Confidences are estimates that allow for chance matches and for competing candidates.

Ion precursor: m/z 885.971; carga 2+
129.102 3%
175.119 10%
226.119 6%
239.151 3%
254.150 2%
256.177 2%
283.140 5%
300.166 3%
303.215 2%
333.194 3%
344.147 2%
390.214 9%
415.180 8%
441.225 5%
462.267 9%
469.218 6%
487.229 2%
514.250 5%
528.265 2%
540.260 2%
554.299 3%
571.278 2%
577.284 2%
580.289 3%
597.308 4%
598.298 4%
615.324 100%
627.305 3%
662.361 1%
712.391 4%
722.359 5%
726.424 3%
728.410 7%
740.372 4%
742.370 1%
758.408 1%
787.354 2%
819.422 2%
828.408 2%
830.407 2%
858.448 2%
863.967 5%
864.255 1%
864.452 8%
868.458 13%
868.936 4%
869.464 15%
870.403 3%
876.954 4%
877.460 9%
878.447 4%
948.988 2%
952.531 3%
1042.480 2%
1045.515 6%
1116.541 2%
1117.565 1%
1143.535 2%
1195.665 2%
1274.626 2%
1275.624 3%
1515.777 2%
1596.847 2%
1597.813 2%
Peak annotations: 175.12 y1, 877.46 prec-NH3++, 1045.52 y10, 514.25 y10-H2O++, 876.95 prec-H2O++, 554.30 b12-NH3++, 239.15 b2-NH3, 1275.62 y13 isotope, 300.17 y3-NH3, 726.42 b8, 952.53 b10, 256.18 b2, 1274.63 y13, 1515.78 y16, 819.42 y8, 1116.54 y11, 1596.85 b17, 1195.67 b13, 662.36 b14++
Possible sequences:
- VRGALGTAPETAAQMAAR (90%)
Modified residues: none; Molecular formula: C73H127N25O24S; Calculated monoisotopic mass: 1769.9207 Da; Share of listed intensity explained: 20%; Bonds covered: 8 of 17; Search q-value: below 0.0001; Protein's organism: Akkermansia muciniphila

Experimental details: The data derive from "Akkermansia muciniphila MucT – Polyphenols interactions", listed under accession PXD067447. This one is from Akkermansia muciniphila ATCC BAA-835. Sample conditions: strain: MucT (ATCC BAA-835); material: cells; medium: basal medium; treatment: vehicle control; time: 21 h. The protein sample was treated with trypsin for digestion. Mass spectrometer: Orbitrap Exploris 480. Fragmentation method: HCD.